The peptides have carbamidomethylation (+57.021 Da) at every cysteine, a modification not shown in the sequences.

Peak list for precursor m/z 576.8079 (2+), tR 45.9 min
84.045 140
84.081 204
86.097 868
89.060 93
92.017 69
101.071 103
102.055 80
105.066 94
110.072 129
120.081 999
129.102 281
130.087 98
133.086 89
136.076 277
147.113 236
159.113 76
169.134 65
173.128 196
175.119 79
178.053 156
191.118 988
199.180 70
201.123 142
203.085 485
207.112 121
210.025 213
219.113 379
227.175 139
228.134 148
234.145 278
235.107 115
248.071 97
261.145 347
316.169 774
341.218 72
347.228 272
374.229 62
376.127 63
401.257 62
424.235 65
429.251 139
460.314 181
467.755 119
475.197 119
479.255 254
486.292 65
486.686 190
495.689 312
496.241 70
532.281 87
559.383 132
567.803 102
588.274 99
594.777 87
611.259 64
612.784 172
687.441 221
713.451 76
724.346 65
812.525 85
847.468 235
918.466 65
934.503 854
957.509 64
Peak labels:
147.113 y(1)
234.145 y(2)
347.228 y(3)
460.314 y(4)
559.383 y(5)
687.441 y(6)
847.468 y(7)
424.235 y(7)^2
934.503 y(8)
467.755 y(8)^2
219.113 b(2)
129.102 y(1)-H2O
130.087 y(1)-NH3
532.281 y(9)-H2O^2
191.118 a(2)
567.803 precursor-H2O^2
173.128 LS-CO internal
199.180 IL-CO internal
201.123 LS internal
207.112 FS-CO internal
227.175 IL internal
228.134 QV internal
235.107 FS internal
248.071 SC internal
341.218 QVI internal
376.127 SCQ internal
475.197 SCQV internal
84.045 imm Q-NH3
84.081 imm K-NH3
86.097 imm L/I
101.071 imm Q
120.081 imm F
First choice: AFSCQVILSK - secure
Monoisotopic mass: 1151.6009 Da; Precursor error: +0.3 ppm; Explained intensity: 62%; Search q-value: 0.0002; Protein's organism: Homo sapiens

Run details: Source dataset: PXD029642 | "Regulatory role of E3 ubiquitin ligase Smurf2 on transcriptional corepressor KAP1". Organism: Homo sapiens. The proteins underwent trypsin digestion. Data were collected with HCD fragmentation on Q Exactive.